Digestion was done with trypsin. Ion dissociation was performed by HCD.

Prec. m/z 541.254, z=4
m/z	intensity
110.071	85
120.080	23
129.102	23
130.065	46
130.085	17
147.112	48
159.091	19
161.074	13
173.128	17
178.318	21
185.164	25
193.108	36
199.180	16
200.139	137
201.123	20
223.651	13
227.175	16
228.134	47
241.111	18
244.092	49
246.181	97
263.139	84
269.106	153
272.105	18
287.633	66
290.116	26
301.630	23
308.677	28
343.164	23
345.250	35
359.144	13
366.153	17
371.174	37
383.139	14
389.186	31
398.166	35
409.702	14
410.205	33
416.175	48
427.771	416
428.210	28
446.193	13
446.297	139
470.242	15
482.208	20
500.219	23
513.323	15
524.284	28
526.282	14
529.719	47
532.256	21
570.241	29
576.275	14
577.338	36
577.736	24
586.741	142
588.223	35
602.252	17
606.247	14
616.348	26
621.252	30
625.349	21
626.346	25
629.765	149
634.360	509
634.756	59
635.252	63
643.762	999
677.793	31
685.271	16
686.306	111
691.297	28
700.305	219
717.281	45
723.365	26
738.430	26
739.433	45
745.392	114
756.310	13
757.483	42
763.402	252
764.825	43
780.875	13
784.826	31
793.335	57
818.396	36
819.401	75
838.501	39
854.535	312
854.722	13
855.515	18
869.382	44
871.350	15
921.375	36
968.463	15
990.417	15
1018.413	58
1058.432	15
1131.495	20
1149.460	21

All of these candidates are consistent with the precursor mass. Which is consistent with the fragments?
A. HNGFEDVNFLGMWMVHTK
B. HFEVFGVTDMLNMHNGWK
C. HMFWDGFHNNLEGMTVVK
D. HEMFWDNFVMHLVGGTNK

Answer: C

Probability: 99%
Assignments:
b(10)++	643.762
y(6)	634.360
y(7)	763.402
b(11)++	700.305
b(2)	269.106
b(9)++	586.741
y(4)	446.297
internal-NL-CO	200.139
y(7)-H2O	745.392
y(2)	246.181
imm(H)	110.071
b(10)-NH3++	635.252
b(10)-H2O++	634.756
b(13)++	793.335
b(3)	416.175
y(1)	147.112
internal-NL	228.134
b(8)++	529.719
b(5)	717.281
b(12)++	764.825
b(7)	921.375
y(5)	577.338
b(3)-H2O	398.166
y(3)	345.250
internal-GMTV	389.186
b(13)-NH3++	784.826
b(11)-H2O++	691.297
y(6)-H2O++	308.677
y(6)-H2O	616.348
y(13)++	723.365
internal-GMT	290.116
b(9)-H2O++	577.736
y(1)-H2O	129.102
b(4)++	301.630
imm(F)	120.080
internal-TV	201.123
imm(W)	159.091
a(2)	241.111
internal-GMT-H2O	272.105
y(3)++	173.128
internal-HNN	366.153
y(1)-NH3	130.085
b(4)	602.252
b(8)	1058.432
b(5)++	359.144
y(4)++	223.651
b(12)-NH3++	756.310
y(14)++	780.875